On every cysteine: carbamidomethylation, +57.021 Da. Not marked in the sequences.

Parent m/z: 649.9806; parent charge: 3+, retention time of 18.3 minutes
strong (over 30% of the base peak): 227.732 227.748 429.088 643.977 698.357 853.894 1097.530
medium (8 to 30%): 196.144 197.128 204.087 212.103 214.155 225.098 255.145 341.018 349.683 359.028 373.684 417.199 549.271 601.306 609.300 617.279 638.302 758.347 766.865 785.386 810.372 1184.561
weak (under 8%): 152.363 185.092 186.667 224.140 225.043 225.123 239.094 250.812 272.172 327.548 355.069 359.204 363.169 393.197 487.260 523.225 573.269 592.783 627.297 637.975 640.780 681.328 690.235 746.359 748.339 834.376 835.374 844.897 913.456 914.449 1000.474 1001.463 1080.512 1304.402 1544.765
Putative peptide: QLSSPNHSPSQSPNQSPR, probability 0.99
Modified residues: none
Elemental formula: C79H126N28O30
Monoisotopic mass: 1946.9195 Da
Mass error: +0.3 ppm
Observed mass: 1946.920 Da
Stretches of unproven order: Q1-L2, P5-H7, P17-R18
Fragment assignments: 643.977 = prec-18(3+); 698.357 = y6; 1097.530 = y10; 853.894 = y16(2+); 214.155 = a2; 349.683 = y6(2+); 785.386 = y7; 609.300 = b6-18; 601.306 = y5; 417.199 = b8-18(2+); 617.279 = b12-17(2+); 766.865 = y14(2+); 1184.561 = y11; 255.145 = y2-17; 549.271 = y10(2+); 212.103 = internal PN; 810.372 = y15(2+); 225.098 = internal HS; 373.684 = b7-18(2+); 758.347 = y14-17(2+); 225.123 = b2-17; 224.140 = b2-18; 359.204 = y3; 1080.512 = y10-17; 487.260 = y4; 592.783 = y11(2+); 746.359 = b7-18; 573.269 = b11-18(2+); 834.376 = b8-17; 393.197 = y7(2+); 844.897 = y16-18(2+); 1000.474 = y9; 272.172 = y2; 185.092 = internal SP; 913.456 = y8; 681.328 = y6-17

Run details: Digested with trypsin. The peptide ions were fragmented by HCD.